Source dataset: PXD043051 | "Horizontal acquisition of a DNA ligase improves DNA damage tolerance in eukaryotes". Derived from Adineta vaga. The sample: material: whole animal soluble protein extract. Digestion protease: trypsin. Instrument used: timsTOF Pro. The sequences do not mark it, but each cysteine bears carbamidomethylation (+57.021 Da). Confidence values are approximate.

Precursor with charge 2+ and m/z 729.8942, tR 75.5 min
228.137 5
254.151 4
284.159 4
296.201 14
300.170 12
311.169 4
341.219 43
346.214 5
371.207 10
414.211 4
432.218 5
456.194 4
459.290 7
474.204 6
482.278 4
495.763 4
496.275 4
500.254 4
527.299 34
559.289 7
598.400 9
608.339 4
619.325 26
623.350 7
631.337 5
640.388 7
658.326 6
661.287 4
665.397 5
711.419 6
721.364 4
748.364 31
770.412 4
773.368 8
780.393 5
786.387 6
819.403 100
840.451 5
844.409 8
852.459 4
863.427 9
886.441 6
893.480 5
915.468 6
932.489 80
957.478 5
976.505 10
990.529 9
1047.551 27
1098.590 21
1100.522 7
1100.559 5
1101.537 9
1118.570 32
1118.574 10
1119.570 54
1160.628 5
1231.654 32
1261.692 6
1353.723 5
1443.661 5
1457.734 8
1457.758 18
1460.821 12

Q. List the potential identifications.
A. NIIWIAECIAQK (very strong)

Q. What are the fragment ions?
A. {"346.21": "y3", "459.29": "y4", "619.33": "y5", "748.36": "y6", "819.40": "y7", "932.49": "y8", "1118.57": "y9", "1231.65": "y10", "228.14": "b2", "341.22": "b3", "527.30": "b4", "640.39": "b5", "711.42": "b6", "840.45": "b7", "915.47": "y8-NH3", "1100.56": "y9-H2O", "1101.54": "y9-NH3", "623.35": "b5-NH3", "300.17": "int(IW)", "371.21": "int(WIA)", "474.20": "int(IAEC)", "500.25": "int(WIAE)"}

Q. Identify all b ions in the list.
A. b2, b3, b4, b5, b6 and b7.

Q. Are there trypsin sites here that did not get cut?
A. None.